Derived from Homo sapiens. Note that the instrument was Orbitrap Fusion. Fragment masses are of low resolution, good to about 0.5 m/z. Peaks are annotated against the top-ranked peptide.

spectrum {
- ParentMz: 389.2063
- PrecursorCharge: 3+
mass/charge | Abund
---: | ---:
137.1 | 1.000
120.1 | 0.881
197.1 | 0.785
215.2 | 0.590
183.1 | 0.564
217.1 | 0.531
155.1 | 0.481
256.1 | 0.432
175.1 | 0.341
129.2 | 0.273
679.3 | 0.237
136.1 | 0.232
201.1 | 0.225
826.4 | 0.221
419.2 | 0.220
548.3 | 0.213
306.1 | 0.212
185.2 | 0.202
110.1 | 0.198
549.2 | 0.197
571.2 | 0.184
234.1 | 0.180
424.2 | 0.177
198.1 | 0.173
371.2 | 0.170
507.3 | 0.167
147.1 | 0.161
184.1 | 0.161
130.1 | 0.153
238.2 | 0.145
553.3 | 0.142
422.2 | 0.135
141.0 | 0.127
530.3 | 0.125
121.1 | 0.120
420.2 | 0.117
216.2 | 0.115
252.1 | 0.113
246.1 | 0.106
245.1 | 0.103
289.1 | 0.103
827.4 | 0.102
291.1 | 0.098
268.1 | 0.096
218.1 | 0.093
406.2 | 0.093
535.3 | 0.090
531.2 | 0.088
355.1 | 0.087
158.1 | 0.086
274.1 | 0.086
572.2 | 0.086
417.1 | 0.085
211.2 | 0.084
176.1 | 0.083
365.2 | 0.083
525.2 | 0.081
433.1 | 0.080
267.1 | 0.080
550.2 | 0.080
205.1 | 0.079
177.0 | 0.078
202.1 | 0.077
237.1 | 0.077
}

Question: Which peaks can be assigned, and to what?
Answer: 155.1 [y1 +K[Label:13C(6)15N(2)]]; 256.1 [y2 +T]; 371.2 [y3 +D]; 507.3 [y4 +K[Label:13C(6)15N(2)]]; 679.3 [y6 +GD]; 826.4 [y7 +F]; 137.1 [y1-H2O]; 238.2 [y2-H2O]; 215.2 [a2]; 120.1 [F immonium]; 827.4 [y7 iso1]

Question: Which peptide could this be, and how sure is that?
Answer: ELPFGDK[Label:13C(6)15N(2)]DTK[Label:13C(6)15N(2)], 98%

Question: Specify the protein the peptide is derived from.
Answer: Cold shock domain-containing protein E1 (CSDE1, O75534), residues 296 to 305.

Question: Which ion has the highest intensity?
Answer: That peak, m/z 137.1, is y1-H2O: the last residue (K), charge 1+ after loss of water.

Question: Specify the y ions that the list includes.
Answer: y1, y2, y3, y4, y6 and y7.

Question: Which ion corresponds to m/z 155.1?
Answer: The signal at m/z 155.1 is annotated y1: the last residue (K), charge 1+.